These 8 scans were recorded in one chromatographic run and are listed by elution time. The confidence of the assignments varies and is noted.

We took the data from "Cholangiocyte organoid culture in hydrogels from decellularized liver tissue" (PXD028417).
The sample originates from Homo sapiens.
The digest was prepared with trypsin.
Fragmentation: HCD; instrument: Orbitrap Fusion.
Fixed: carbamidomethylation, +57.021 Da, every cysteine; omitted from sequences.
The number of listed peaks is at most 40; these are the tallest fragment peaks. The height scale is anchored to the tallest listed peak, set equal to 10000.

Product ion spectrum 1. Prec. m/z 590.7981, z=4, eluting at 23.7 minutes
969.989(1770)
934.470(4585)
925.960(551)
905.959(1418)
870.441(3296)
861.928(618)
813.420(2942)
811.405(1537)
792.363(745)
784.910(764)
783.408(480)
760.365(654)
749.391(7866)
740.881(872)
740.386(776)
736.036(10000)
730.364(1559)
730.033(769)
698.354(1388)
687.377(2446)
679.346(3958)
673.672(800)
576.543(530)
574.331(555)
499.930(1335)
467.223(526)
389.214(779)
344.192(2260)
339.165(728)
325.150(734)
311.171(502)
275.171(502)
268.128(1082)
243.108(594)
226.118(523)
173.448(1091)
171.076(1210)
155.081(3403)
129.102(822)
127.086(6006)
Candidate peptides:
1. GPP(ox)GPAGANGAP(ox)GLRGGAGEP(ox)GKNGAK, probability 0.65
Assigned peaks:
  275.171 y3
  389.214 y4
  574.331 y6
  687.377 y7
  344.192 y7 2+
  749.391 y16 2+
  499.930 y16 3+
  784.910 y17 2+
  813.420 y18 2+
  870.441 y19 2+
  905.959 y20 2+
  934.470 y21 2+
  969.989 y22 2+
  679.346 y23 3+
  698.354 y24 3+
  736.036 y25 3+
  576.543 y26 4+
  155.081 b2
  268.128 b3
  325.150 b4
  792.363 b10
  129.102 y1-H2O
  740.386 y16-H2O 2+
  740.881 y16-NH3 2+
  861.928 y19-NH3 2+
  925.960 y21-NH3 2+
  127.086 a2
  171.076 P(ox)G internal
  226.118 GPA internal
  243.108 GAN internal
  339.165 P(ox)GPA internal
  467.223 P(ox)GPAGA internal

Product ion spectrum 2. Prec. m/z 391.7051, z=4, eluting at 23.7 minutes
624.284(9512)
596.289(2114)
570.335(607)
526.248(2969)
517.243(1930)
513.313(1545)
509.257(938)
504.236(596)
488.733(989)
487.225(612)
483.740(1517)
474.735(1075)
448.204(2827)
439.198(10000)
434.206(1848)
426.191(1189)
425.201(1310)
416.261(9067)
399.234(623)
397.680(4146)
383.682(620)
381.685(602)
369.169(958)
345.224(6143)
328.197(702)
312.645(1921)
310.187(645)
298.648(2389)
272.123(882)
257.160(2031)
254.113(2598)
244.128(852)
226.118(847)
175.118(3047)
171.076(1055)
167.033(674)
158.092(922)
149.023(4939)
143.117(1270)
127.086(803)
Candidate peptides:
1. DGRTGHP(ox)GTVGPAGIR, probability 0.90
Assigned peaks:
  175.118 y1
  345.224 y3
  416.261 y4
  513.313 y5
  257.160 y5 2+
  570.335 y6
  487.225 b5
  624.284 b6
  312.645 b6 2+
  369.169 b7 2+
  397.680 b8 2+
  448.204 b9 2+
  526.248 b11 2+
  158.092 y1-NH3
  328.197 y3-NH3
  399.234 y4-NH3
  439.198 b9-H2O 2+
  488.733 b10-H2O 2+
  517.243 b11-H2O 2+
  596.289 a6
  171.076 P(ox)G internal
  226.118 GPA internal
  254.113 P(ox)GT-H2O internal
  272.123 P(ox)GT internal

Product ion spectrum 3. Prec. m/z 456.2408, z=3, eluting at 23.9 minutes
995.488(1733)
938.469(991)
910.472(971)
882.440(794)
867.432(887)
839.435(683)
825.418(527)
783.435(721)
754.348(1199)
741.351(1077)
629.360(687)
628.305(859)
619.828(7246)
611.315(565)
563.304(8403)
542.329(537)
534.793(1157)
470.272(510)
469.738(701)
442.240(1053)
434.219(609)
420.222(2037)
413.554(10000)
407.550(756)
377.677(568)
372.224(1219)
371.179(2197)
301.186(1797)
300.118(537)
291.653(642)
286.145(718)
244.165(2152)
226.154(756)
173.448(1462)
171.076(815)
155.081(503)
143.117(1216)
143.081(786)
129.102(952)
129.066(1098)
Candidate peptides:
1. GAP(ox)GERGPSGLAGPK, probability 0.90
Assigned peaks:
  244.165 y2
  301.186 y3
  372.224 y4
  542.329 y6
  629.360 y7
  783.435 y9
  470.272 y10 2+
  534.793 y11 2+
  563.304 y12 2+
  619.828 y13 2+
  413.554 y13 3+
  129.066 b2
  995.488 b11
  129.102 y1-H2O
  226.154 y2-H2O
  611.315 y13-NH3 2+
  143.081 P(ox)G-CO internal
  155.081 GP internal
  171.076 P(ox)G internal
  300.118 P(ox)GE internal

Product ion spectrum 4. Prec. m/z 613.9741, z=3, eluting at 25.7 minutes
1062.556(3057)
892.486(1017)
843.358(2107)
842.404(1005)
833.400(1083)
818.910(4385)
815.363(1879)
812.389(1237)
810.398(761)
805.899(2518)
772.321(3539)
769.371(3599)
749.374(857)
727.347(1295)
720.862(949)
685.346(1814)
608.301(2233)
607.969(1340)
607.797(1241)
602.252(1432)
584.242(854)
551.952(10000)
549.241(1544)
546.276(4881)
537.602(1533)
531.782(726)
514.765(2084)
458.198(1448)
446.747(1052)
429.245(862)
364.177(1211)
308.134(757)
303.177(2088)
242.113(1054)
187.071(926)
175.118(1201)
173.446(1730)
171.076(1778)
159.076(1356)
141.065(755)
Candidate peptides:
1. GEP(ox)GLRGEIGNP(ox)GRDGAR, probability 0.35
Assigned peaks:
  175.118 y1
  303.177 y3
  514.765 y10 2+
  607.797 y12 2+
  551.952 y16 3+
  187.071 b2
  812.389 b8
  769.371 b15 2+
  833.400 b17 2+
  727.347 y7-NH3
  364.177 y7-NH3 2+
  818.910 y16-NH3 2+
  159.076 a2
  607.969 parent-H2O 3+
  608.301 parent-NH3 3+

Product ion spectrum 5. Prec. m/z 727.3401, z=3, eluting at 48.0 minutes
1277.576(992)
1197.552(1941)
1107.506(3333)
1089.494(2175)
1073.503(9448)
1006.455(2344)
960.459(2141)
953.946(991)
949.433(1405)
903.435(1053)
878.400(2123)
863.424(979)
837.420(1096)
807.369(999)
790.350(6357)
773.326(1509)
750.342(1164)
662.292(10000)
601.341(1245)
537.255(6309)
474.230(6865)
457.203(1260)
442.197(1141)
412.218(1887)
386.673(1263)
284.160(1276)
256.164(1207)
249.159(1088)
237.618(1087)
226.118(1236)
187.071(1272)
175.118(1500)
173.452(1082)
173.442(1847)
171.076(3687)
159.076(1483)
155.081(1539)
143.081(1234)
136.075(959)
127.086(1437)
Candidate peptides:
1. GAAGPP(ox)GP(ox)P(ox)GAAGTP(ox)GLQGMP(ox)GER, probability 0.35
2. GAAGP(ox)P(ox)GPP(ox)GAAGTP(ox)GLQGMP(ox)GER, probability 0.35
Localization is not certain.
Assigned peaks (top candidate):
  175.118 y1
  474.230 y4
  237.618 y4 2+
  662.292 y6
  790.350 y7
  903.435 y8
  960.459 y9
  1073.503 y10
  537.255 y10 2+
  750.342 b9
  807.369 b10
  878.400 b11
  949.433 b12
  1006.455 b13
  1107.506 b14
  1277.576 b16
  457.203 y4-NH3
  773.326 y7-NH3
  386.673 y7-H2O 2+
  1089.494 b14-H2O
  127.086 GP-CO internal
  143.081 AA internal
  155.081 GP internal
  159.076 GT internal
  171.076 P(ox)G internal
  187.071 GE internal
  226.118 AGP internal
  284.160 P(ox)GL internal
  412.218 P(ox)GLQ internal

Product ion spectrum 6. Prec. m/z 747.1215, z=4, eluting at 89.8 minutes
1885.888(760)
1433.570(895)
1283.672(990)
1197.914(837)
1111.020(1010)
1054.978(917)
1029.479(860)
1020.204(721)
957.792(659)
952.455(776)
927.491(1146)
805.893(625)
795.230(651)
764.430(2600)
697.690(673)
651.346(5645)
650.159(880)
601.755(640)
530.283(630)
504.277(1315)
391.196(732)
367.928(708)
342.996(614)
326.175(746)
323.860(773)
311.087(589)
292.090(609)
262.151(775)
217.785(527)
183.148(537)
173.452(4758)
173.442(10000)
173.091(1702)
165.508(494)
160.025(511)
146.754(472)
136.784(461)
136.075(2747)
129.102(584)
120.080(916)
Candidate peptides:
1. LPMNKDVCDEGNTKVLDQYIFELSR via the M+1 peak, probability 0.90
Assigned peaks:
  262.151 y2
  504.277 y4
  651.346 y5
  326.175 y5 2+
  764.430 y6
  927.491 y7
  1283.672 y10
  957.792 y24 3+
  601.755 b10 2+
  1029.479 b18 2+
  1111.020 b19 2+
  391.196 b7-NH3 2+
  183.148 a2
  120.080 imm(F)
  136.075 imm(Y)

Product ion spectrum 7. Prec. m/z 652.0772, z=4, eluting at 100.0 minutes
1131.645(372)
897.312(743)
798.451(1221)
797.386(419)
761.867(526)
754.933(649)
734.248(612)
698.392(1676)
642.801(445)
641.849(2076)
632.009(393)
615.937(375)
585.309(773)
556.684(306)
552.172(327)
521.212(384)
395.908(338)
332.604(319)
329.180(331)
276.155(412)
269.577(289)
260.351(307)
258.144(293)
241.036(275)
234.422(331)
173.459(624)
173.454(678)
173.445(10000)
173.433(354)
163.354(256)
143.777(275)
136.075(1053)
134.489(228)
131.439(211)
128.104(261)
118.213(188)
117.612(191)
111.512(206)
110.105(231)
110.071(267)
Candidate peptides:
1. MPCTEDYLSLILN(deam)RLCVLHEK, probability 0.80
Assigned peaks:
  276.155 y2
  585.309 y9 2+
  641.849 y10 2+
  698.392 y11 2+
  754.933 y12 2+
  798.451 y13 2+
  734.248 b6
  897.312 b7
  258.144 y2-H2O
  110.071 imm(H)
  136.075 imm(Y)

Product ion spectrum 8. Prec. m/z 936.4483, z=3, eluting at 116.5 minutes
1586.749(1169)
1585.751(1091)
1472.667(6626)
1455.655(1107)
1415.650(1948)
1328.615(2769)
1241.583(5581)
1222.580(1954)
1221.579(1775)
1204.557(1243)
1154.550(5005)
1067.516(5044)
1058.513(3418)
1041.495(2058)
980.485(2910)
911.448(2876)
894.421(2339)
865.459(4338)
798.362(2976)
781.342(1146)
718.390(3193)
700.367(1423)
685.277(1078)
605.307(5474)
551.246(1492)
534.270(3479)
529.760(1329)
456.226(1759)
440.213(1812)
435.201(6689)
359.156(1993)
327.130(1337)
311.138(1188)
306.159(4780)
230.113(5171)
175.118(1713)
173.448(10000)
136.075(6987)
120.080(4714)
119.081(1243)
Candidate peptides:
1. TQEPDNLLFYLGSSTASDFLAVEMR via the M+3 peak, probability 0.90
Assigned peaks:
  175.118 y1
  306.159 y2
  435.201 y3
  534.270 y4
  605.307 y5
  718.390 y6
  865.459 y7
  980.485 y8
  1067.516 y9
  230.113 b2
  359.156 b3
  685.277 b6
  798.362 b7
  911.448 b8
  1058.513 b9
  1221.579 b10
  1222.580 y11-NH3
  781.342 b7-NH3
  894.421 b8-NH3
  1041.495 b9-NH3
  1204.557 b10-NH3
  311.138 FY internal
  327.130 PDN internal
  440.213 PDNL internal
  700.367 PDNLLF internal
  120.080 imm(F)
  136.075 imm(Y)